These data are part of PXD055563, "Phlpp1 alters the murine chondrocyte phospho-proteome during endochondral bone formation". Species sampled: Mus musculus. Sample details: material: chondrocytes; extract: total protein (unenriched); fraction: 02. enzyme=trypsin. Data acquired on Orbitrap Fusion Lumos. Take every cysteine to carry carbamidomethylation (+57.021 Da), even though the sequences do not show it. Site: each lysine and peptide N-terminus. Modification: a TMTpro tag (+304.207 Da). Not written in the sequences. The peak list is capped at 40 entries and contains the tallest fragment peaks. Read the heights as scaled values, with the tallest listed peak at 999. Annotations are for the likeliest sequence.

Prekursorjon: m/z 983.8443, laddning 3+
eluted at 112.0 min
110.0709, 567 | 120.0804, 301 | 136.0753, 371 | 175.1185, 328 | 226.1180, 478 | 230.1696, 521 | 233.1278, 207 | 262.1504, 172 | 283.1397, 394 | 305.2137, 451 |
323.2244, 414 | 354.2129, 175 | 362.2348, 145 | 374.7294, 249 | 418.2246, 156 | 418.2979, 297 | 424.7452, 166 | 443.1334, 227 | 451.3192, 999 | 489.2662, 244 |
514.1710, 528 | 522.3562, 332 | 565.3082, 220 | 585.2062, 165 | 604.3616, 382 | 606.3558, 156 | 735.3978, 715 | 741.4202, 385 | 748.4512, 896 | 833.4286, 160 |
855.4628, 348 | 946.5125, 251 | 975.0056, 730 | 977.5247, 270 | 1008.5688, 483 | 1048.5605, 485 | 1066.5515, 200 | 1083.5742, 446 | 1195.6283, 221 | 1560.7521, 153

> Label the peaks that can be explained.
451.3192 is y(1); 522.3562 is y(2); 748.4512 is y(4); 374.7294 is y(4)++; 1008.5688 is y(6); 362.2348 is b(1); 606.3558 is b(3); 735.3978 is b(4); 977.5247 is b(6); 1048.5605 is b(7); 1195.6283 is b(8); 1560.7521 is b(11); 226.1180 is internal PQ; 283.1397 is internal PQG; 120.0804 is imm(F); 136.0753 is imm(Y); 305.2137 is intact tag

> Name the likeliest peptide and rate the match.
GPFELEAFYSDPQGVPYPEAK
How sure: 99%
Next best: none

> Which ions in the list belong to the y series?
y1, y2, y4 and y6.

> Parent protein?
Heat shock protein 105 kDa (Hsph1, Q61699), residues 438 to 458.

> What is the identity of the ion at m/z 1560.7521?
Assignment for m/z 1560.7521: b(11), i.e. the first 11 residues (GPFELEAFYSD), charge 1+.

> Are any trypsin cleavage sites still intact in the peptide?
No missed cleavages.